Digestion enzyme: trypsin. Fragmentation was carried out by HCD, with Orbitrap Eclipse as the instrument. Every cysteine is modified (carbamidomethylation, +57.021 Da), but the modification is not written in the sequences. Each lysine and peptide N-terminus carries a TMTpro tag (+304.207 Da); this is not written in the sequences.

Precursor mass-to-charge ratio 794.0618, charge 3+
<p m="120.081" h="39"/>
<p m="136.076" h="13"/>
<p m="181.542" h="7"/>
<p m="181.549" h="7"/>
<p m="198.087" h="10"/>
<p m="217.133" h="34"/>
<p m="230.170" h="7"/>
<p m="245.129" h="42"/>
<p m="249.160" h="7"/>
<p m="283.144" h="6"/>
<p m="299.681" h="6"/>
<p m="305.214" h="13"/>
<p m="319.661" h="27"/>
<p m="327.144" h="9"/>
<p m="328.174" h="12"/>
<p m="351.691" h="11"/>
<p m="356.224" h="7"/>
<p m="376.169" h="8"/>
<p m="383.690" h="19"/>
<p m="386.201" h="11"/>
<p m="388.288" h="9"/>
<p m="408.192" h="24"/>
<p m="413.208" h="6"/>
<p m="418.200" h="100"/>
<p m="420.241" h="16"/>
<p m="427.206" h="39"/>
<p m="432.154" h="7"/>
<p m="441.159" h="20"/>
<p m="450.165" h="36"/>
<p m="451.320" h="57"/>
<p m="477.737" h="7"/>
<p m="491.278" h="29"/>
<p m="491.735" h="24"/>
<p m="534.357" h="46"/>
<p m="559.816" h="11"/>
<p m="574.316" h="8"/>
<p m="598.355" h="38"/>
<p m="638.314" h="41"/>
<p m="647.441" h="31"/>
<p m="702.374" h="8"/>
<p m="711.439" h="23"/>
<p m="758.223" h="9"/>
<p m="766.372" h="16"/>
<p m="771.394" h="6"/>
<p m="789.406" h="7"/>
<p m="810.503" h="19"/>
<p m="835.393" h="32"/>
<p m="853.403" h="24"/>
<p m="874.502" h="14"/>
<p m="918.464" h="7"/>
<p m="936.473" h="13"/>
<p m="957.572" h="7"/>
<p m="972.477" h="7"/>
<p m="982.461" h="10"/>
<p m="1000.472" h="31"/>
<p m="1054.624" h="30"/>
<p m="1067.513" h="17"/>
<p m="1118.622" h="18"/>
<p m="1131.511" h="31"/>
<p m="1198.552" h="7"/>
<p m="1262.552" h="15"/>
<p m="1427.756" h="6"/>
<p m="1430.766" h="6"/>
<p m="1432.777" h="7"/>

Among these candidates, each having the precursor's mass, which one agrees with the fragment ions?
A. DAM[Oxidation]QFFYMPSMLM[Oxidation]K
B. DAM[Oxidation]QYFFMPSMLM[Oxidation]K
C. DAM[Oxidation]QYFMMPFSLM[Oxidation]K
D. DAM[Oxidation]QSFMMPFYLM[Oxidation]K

Candidate D: DAM[Oxidation]QSFMMPFYLM[Oxidation]K. Count of matched b and y ions: 9 for A, 9 for B, 9 for C and 16 for D.

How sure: 99%
Peak identities: {"120.081": "immonium F", "136.076": "immonium Y", "299.681": "y2(2+)", "305.214": "tag ion", "356.224": "y3(2+)", "376.169": "MPF internal", "408.192": "PFY internal", "420.241": "b1", "451.320": "y1", "491.278": "b2", "534.357": "y2-64", "559.816": "y6(2+)", "574.316": "b3-64", "598.355": "y2", "638.314": "b3", "647.441": "y3-64", "702.374": "b4-64", "711.439": "y3", "766.372": "b4", "789.406": "b5-64", "810.503": "y4-64", "835.393": "b5-18", "853.403": "b5", "874.502": "y4", "936.473": "b6-64", "957.572": "y5-64", "972.477": "a6", "982.461": "b6-18", "1000.472": "b6", "1054.624": "y6-64", "1067.513": "b7-64", "1118.622": "y6", "1131.511": "b7", "1198.552": "b8-64", "1262.552": "b8"}